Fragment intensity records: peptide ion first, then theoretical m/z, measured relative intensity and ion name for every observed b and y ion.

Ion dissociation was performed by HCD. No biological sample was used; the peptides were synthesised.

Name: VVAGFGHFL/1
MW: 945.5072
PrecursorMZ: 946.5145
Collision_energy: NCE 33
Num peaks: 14
199.144 19 b2
270.181 11 b3
279.170 15 y2
327.203 15 b4
416.229 67 y3
473.251 42 y4
474.271 7 b5
531.293 8 b6
620.319 13 y5
668.352 100 b7
677.341 36 y6
748.378 42 y7
815.420 38 b8
847.446 11 y8

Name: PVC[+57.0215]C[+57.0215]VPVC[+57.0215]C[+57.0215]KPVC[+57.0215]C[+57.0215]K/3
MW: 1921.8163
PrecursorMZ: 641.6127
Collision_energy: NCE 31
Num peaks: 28
147.113 10 y1
197.128 52 b2
307.143 17 y2
332.151 3 y5(2+)
357.159 55 b3
396.199 2 y6(2+)
467.174 27 y3
476.214 3 y7(2+)
517.190 35 b4
556.229 18 y8(2+)
566.242 5 y4
605.764 5 y9(2+)
616.258 54 b5
654.290 100 y10(2+)
663.295 96 y5
703.824 20 y11(2+)
713.311 6 b6
783.840 16 y12(2+)
791.390 14 y6
863.855 57 y13(2+)
913.389 13 y14(2+)
951.421 18 y7
972.410 3 b8
1111.452 28 y8
1210.520 8 y9
1260.536 3 b10
1307.573 69 y10
1406.641 4 y11

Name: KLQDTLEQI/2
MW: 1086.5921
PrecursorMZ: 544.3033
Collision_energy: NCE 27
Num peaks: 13
132.102 31 y1
242.186 7 b2
260.160 20 y2
293.663 2 b5(2+)
350.205 3 b6(2+)
370.245 12 b3
389.203 3 y3
414.727 9 b7(2+)
485.272 11 b4
586.320 22 b5
699.404 64 b6
828.446 100 b7
956.505 45 b8

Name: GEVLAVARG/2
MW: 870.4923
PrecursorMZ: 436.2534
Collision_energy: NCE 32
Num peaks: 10
187.071 53 b2
232.140 3 y2
286.140 25 b3
303.178 12 y3
399.224 3 b4
402.246 32 y4
470.261 1 b5
473.283 100 y5
586.367 83 y6
685.436 25 y7